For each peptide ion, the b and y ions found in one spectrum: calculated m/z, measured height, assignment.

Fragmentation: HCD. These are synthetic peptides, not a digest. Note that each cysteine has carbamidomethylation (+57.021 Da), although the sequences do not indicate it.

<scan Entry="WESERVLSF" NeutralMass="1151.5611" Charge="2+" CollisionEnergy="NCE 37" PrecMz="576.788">
<mz>166.086 253.118 316.129 344.656 366.202 621.372 688.305 750.414 787.373 837.446 900.457 966.489 987.489</mz>
<h>360 196 60 16 11 95 119 87 63 999 63 674 35</h>
<assignment>"y1" "y2" "b2" "b5++" "y3" "y5" "b5" "y6" "b6" "y7" "b7" "y8" "b8"</assignment>
</scan>

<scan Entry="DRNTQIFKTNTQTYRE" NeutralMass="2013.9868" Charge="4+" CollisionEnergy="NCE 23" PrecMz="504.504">
<mz>148.060 272.135 284.640 304.162 308.146 364.688 386.178 399.193 438.222 440.562 467.225 487.226 568.273 570.786 571.285 609.815 615.284 623.318 644.320 660.339 696.331 700.862 728.369 875.437</mz>
<h>363 44 80 60 391 81 110 42 42 81 351 276 999 170 79 261 635 65 815 198 97 556 92 86</h>
<assignment>"y1" "b2" "y4++" "y2" "b5++" "b6++" "b3" "y6++" "b7++" "b11+++" "y3" "b4" "y4" "y9++" "b14+++" "b10++" "b5" "b15+++" "y10++" "b11++" "y5" "y11++" "b6" "b7"</assignment>
</scan>

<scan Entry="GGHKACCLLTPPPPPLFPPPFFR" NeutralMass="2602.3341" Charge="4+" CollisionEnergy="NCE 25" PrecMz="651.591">
<mz>175.119 283.658 332.184 380.711 399.195 431.546 442.697 454.245 463.897 496.248 499.239 528.599 549.763 559.313 566.294 566.309 598.289 607.840 646.816 656.366 663.361 695.342 704.892 743.868 753.419 760.414 792.395 803.943 848.937 849.445 907.482 922.471 997.471 1020.567 1098.518 1117.619 1195.571 1214.672</mz>
<h>13 13 126 999 154 425 51 126 347 475 112 121 340 23 134 134 154 111 214 85 294 162 92 95 181 970 51 32 410 394 188 260 38 45 140 178 19 61</h>
<assignment>"y1" "y4++" "y5++" "y6++" "b11+++" "b12+++" "b8++" "y7++" "b13+++" "b14+++" "b9++" "b15+++" "b10++" "y9++" "b16+++" "y4" "b11++" "y10++" "b12++" "y11++" "y5" "b13++" "y12++" "b14++" "y13++" "y6" "b15++" "y14++" "b16++" "y22+++" "y7" "b17++" "b9" "y8" "b10" "y9" "b11" "y10"</assignment>
</scan>

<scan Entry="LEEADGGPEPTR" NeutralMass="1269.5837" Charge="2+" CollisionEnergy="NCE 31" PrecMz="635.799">
<mz>175.119 243.134 328.672 372.177 373.219 443.214 558.241 579.257 599.315 656.336 713.358 828.385 899.422 1028.464 1157.507</mz>
<h>103 999 52 368 632 85 103 74 410 321 751 828 699 909 173</h>
<assignment>"y1" "b2" "y6++" "b3" "y3" "b4" "b5" "y11++" "y5" "y6" "y7" "y8" "y9" "y10" "y11"</assignment>
</scan>

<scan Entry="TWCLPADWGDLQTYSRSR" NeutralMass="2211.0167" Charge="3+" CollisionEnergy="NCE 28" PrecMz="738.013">
<mz>175.119 288.134 448.165 505.773 561.249 684.836 742.350 777.868 826.395 882.937 962.952 1010.538</mz>
<h>24 224 138 30 20 180 26 33 999 264 682 22</h>
<assignment>"y1" "b2" "b3" "y8++" "b4" "y11++" "y12++" "y13++" "y14++" "y15++" "y16++" "y8"</assignment>
</scan>

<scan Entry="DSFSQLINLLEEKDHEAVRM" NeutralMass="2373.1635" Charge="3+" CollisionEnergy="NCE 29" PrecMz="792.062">
<mz>150.058 203.066 306.159 350.135 371.687 405.228 429.200 437.167 476.265 493.248 557.769 565.225 605.308 622.290 678.309 678.832 735.375 742.366 792.396 848.938 857.393 905.480 969.509 985.479 985.488 1013.025 1018.520 1086.560 1114.531 1243.574 1356.658</mz>
<h>14 53 13 65 17 4 5 69 30 13 16 38 19 46 66 77 64 51 999 506 30 415 203 18 18 476 15 65 16 12 9</h>
<assignment>"y1" "b2" "y2" "b3" "y6++" "y3" "y7++" "b4" "y4" "y8++" "y9++" "b5" "y5" "y10++" "b6" "y11++" "y12++" "y6" "y13++" "y14++" "y7" "y15++" "y16++" "b17++" "y8" "y17++" "b9" "y18++" "y9" "y10" "y11"</assignment>
</scan>

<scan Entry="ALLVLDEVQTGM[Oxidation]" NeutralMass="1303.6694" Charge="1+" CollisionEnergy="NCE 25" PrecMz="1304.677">
<mz>166.053 185.128 223.075 298.213 324.122 397.281 452.181 510.365 551.249 625.392 680.292 754.435 795.319 853.503 908.403 981.562 1007.471 1082.609 1120.555 1139.631</mz>
<h>26 28 48 244 213 488 545 278 325 268 100 999 120 939 155 298 53 394 36 64</h>
<assignment>"y1" "b2" "y2" "b3" "y3" "b4" "y4" "b5" "y5" "b6" "y6" "b7" "y7" "b8" "y8" "b9" "y9" "b10" "y10" "b11"</assignment>
</scan>

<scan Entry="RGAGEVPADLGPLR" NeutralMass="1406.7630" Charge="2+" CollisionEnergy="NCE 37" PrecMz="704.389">
<mz>175.119 214.130 285.167 334.180 342.188 385.256 419.743 427.212 442.277 471.231 512.265 555.361 560.791 570.299 667.352 670.388 738.389 741.425 838.478 853.416 937.547 966.500 1023.522 1066.589 1123.611 1194.648 1233.659 1251.669</mz>
<h>245 7 8 8 12 29 5 17 57 160 11 999 6 133 7 26 43 12 168 818 76 43 171 10 21 27 28 84</h>
<assignment>"y1" "b2" "b3" "b7++" "b4" "y3" "y8++" "b9++" "y4" "b5" "b11++" "y5" "b12++" "b6" "b7" "y6" "b8" "y7" "y8" "b9" "y9" "b10" "b11" "y10" "y11" "y12" "b13" "y13"</assignment>
</scan>

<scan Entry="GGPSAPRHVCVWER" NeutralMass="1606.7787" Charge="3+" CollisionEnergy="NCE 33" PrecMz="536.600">
<mz>115.050 175.119 212.103 299.135 304.162 370.172 375.174 380.696 424.708 430.230 490.241 493.237 510.246 559.780 571.288 589.309 619.814 623.326 652.819 655.333 698.849 717.341 747.375 749.340 760.385 775.886 848.408 985.467 1118.552</mz>
<h>38 90 18 64 14 20 6 23 13 18 74 39 24 10 23 80 736 13 3 427 999 8 239 161 54 10 32 28 4</h>
<assignment>"b2" "y1" "b3" "b4" "y2" "b5" "y5++" "b8++" "y6++" "b9++" "y3" "y7++" "b10++" "b11++" "y8++" "y4" "y9++" "b7" "b12++" "y10++" "y11++" "b13++" "y12++" "y5" "b8" "y13++" "y6" "y7" "b11"</assignment>
</scan>

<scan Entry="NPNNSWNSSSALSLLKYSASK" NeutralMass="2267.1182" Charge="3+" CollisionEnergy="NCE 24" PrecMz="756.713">
<mz>147.113 212.103 234.145 326.146 440.189 498.790 527.221 555.277 677.882 683.372 721.398 778.420 796.456 871.460 914.976 971.997 996.572 1029.019</mz>
<h>236 486 105 178 320 302 214 180 225 281 430 999 236 865 809 954 515 520</h>
<assignment>"y1" "b2" "y2" "b3" "b4" "y9++" "b5" "y5" "y13++" "y6" "y14++" "y15++" "y7" "y16++" "y17++" "y18++" "y9" "y19++"</assignment>
</scan>

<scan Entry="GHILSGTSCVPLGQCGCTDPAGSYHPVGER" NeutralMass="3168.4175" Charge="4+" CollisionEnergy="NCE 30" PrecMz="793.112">
<mz>175.119 195.088 308.172 333.682 347.685 361.183 377.198 421.256 457.213 460.251 472.733 501.244 508.288 536.762 555.274 557.304 565.309 585.289 588.247 642.802 666.357 693.326 694.363 719.986 753.009 753.389 773.341 801.852 857.426 881.867 913.420 944.458 974.407 1001.480 1012.488 1030.949 1072.517 1079.476 1169.570 1222.625 1279.646 1284.597 1385.644 1602.697</mz>
<h>116 178 273 72 57 159 20 114 50 30 20 79 85 18 25 999 77 831 86 119 207 114 291 483 24 139 112 261 85 300 300 79 349 237 563 114 56 685 739 58 22 66 25 68</h>
<assignment>"y1" "b2" "b3" "b7++" "y6++" "y3" "b8++" "b4" "b9++" "y4" "y8++" "y9++" "b5" "y10++" "b11++" "y5" "b6" "y11++" "y16+++" "y12++" "b7" "y13++" "y6" "y20+++" "y21+++" "b8" "y14++" "y15++" "y7" "y16++" "b9" "y8" "y18++" "y9" "b10" "y19++" "y10" "y20++" "y11" "b12" "b13" "y12" "y13" "y15"</assignment>
</scan>